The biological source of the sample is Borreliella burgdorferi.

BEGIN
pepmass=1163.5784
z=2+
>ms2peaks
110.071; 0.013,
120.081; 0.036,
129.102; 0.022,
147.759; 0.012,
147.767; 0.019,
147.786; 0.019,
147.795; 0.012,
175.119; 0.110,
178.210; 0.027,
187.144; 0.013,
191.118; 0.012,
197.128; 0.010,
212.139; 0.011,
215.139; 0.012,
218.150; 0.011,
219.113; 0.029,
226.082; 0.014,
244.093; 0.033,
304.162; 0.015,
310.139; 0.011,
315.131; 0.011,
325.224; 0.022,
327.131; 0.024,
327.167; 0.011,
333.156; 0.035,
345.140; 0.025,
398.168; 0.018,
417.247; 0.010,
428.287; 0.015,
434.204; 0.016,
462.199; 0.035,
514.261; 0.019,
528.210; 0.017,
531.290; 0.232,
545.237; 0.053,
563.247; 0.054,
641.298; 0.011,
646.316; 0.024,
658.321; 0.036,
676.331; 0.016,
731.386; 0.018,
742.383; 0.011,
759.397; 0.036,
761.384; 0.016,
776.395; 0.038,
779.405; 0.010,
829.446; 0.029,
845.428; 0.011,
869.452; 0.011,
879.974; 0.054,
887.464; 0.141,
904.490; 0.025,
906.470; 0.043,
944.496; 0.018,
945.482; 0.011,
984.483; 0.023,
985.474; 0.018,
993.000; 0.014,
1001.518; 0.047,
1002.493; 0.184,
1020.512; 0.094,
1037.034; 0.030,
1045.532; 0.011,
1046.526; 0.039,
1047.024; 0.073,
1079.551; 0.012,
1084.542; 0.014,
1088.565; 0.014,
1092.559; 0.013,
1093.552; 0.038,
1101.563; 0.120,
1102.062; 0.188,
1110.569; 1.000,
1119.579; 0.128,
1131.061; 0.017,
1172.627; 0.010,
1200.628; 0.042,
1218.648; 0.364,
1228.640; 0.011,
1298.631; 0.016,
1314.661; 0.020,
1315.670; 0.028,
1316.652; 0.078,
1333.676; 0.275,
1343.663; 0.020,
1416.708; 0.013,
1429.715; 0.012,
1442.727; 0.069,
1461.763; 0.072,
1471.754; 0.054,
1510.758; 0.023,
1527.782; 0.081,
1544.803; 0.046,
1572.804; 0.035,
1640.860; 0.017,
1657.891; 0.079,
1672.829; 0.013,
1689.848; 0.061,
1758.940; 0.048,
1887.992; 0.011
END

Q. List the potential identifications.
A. {"FANETIM[+15.9949]K[+42.0106]DVVNFLDNLER": "95%"}

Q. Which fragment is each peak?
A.
- immonium F, 120.08
- y1, 175.12
- internal-TI-CO, 187.14
- a2, 191.12
- internal-TI-H2O, 197.13
- internal-TI, 215.14
- b2, 219.11
- internal-NE-H2O, 226.08
- internal-NE, 244.09
- y2, 304.16
- internal-ANE, 315.13
- internal-NET-H2O, 327.13
- b3, 333.16
- internal-NET, 345.14
- y3, 417.25
- a4, 434.20
- b4, 462.20
- y4-NH3, 514.26
- y4, 531.29
- b5-H2O, 545.24
- b5, 563.25
- y5, 646.32
- b6-H2O, 658.32
- b6, 676.33
- y6, 759.40
- y7, 906.47
- y8-H2O, 1002.49
- y8, 1020.51
- y9-H2O, 1101.56
- y9, 1119.58
- y10-H2O, 1200.63
- y10, 1218.65
- y11-H2O, 1315.67
- y11-NH3, 1316.65
- y11, 1333.68

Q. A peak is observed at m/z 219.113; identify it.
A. At m/z 219.113 the ion is b2, which denotes the first 2 residues (FA), charge 1+.

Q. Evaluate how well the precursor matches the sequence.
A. Expected m/z 1163.5728; deviation +4.8 ppm.